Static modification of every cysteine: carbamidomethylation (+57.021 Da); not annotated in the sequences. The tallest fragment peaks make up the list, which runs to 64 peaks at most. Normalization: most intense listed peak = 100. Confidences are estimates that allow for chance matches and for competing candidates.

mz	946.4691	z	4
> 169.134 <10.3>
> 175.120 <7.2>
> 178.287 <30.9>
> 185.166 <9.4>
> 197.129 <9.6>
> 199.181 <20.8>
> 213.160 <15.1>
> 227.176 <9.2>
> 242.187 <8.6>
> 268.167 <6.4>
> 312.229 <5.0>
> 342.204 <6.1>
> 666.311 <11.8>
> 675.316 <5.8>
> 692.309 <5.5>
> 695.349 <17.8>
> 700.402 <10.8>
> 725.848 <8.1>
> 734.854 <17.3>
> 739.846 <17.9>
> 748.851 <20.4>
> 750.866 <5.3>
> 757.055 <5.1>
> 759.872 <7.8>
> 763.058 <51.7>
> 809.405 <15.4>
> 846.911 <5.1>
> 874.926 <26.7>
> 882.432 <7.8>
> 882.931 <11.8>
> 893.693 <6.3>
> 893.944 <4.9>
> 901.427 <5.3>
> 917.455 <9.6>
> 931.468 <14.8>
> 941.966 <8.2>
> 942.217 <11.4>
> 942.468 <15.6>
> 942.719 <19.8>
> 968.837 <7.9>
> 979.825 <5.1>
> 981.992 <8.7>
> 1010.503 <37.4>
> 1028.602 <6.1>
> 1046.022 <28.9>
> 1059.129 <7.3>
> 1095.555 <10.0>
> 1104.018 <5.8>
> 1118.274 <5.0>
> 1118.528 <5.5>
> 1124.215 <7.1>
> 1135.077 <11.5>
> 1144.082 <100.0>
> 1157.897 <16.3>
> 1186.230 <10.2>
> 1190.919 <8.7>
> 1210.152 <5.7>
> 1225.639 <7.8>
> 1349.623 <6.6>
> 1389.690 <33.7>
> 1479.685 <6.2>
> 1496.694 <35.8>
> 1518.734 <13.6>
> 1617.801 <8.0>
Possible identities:
1. LIDYGFHAPTM[Oxidation]SFPVAGTLMVEPTESESKVELDR, probability 0.90
Calculated monoisotopic mass: 3781.8219 Da
Explained intensity: 75%
Bond coverage: 16 of 33
From protein: Glycine dehydrogenase (decarboxylating) (gcvP, Q8XD33)
Position in protein: 837-870
Taxon: Escherichia coli
Measured neutral mass: 3781.847 Da
Residues the ladder does not order: Y4-H7, P9-S12, P23-D33
Peak assignments:
internal PV-CO	169.134
y1	175.120
internal PV	197.129
a2	199.181
b2	227.176
internal PVA	268.167
b3	342.204
b12-H2O^2+	666.311
b12^2+	675.316
y12^2+	695.349
b13-H2O^2+	739.846
b13^2+	748.851
y13-H2O^2+	750.866
y13^2+	759.872
y21^3+	763.058
y14^2+	809.405
b15^2+	846.911
y15^2+	874.926
b16^2+	882.432
b16^2+ 13C	882.931
b8	917.455
y16^2+	931.468
p-H2O^4+	941.966
p-NH3^4+	942.217
p-NH3^4+ 13C	942.468
p-NH3^4+ 13C2	942.719
y27^3+	979.825
y17^2+	981.992
y18^2+	1010.503
y19^2+	1046.022
y20^2+	1095.555
y21-H2O^2+	1135.077
y21^2+	1144.082
y32^3+	1186.230
b12	1349.623
y12	1389.690
b13	1496.694
y13	1518.734
y14	1617.801

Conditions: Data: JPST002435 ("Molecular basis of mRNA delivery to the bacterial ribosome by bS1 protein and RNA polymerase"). Sample origin: Escherichia coli. Enzyme used for proteolysis: trypsin. The fragmentation method was HCD, and the measurements were made on Orbitrap Fusion Lumos.